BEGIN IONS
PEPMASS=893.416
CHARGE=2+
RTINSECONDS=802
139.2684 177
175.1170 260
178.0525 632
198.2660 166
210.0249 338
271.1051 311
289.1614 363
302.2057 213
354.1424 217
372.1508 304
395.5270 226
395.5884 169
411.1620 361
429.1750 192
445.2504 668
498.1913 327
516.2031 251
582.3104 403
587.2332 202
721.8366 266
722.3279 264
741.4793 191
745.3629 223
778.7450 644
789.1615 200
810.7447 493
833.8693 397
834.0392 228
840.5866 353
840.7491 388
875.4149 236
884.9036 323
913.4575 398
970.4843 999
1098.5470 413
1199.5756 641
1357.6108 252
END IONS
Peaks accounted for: y1 (175.12), y2 (289.16), y4 (445.25), y5 (582.31), y6 (745.36), y8 (913.46), y9 (970.48), y10 (1098.55), y11 (1199.58), y13 (1357.61), b2 (271.11), b3 (372.15), b4 (429.18), b5 (516.20), b6 (587.23), b3-H2O (354.14), b4-H2O (411.16), b5-H2O (498.19), precursor-NH3++ (884.90)
Call: (fo)-QNTGSATQGPAYHGVNR, 0.90
Modifications: formylation on the N-terminus | Calculated mass: 1784.8190 Da | Explained intensity: 56% | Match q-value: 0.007

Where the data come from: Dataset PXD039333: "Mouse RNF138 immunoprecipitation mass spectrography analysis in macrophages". Co-immunoprecipitates from RAW264.7 cells separated by SDS-PAGE, silver stained, in-gel reduced (DTT), alkylated (IAM), trypsin digested; nano-LC on C18 trap and analytical column (EASY-nLC 1200) with Q Exactive HF. Peptides were generated by digestion with trypsin. MS/MS on Q Exactive HF, fragmentation by HCD.